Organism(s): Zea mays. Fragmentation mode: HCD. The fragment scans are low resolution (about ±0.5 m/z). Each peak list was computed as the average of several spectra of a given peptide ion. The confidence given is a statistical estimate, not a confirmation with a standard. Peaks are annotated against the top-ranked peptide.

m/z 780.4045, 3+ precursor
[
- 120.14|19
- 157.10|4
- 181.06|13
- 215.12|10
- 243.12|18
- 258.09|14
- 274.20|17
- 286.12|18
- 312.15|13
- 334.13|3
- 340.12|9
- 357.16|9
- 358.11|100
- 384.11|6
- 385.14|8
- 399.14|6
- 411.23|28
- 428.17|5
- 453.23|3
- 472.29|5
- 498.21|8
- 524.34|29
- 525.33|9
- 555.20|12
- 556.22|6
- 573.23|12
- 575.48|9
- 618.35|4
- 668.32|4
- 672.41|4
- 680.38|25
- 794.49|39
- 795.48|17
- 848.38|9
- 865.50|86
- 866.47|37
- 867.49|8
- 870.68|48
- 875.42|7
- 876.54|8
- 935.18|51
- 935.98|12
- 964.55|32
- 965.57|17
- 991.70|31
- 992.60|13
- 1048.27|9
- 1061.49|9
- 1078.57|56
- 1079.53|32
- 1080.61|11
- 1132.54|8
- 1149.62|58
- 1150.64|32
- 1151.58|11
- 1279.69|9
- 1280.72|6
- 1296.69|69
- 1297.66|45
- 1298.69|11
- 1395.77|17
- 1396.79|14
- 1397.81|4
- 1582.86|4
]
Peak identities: y2 +VR (274.20), y3 +H (411.23), y4 +L (524.34), y5^2+ +V (312.15), y6 +G (680.38), y7 +N (794.49), y8 +A (865.50), y9 +V (964.55), y10 +N (1078.57), y11 +A (1149.62), y11^2+ (575.48), y11^3+ (384.11), y12 +F (1296.69), y13 +V (1395.77), y17^2+ (870.68), y18^2+ +E (935.18), y19^2+ +L (991.70), y20^2+ +L (1048.27), b3 +DEL (358.11), y1-18 (157.10), y8-17 (848.38), y10-17 (1061.49), y11-17 (1132.54), y12-17 (1279.69), b3-18 (340.12), b4-18 (453.23), F immonium (120.14), y4 isotope (525.33), y7 isotope (795.48), y8 isotope (866.47), y9 isotope (965.57), y10 isotope (1079.53), y11 isotope (1150.64), y12-17 isotope (1280.72), y12 isotope (1297.66), y13 isotope (1396.79)
Plausible peptides:
* DELLESAGEVFANVANGVLHVR	99%
Mods: none
Share of listed intensity explained: 80%
Cleavages seen: 16 of 21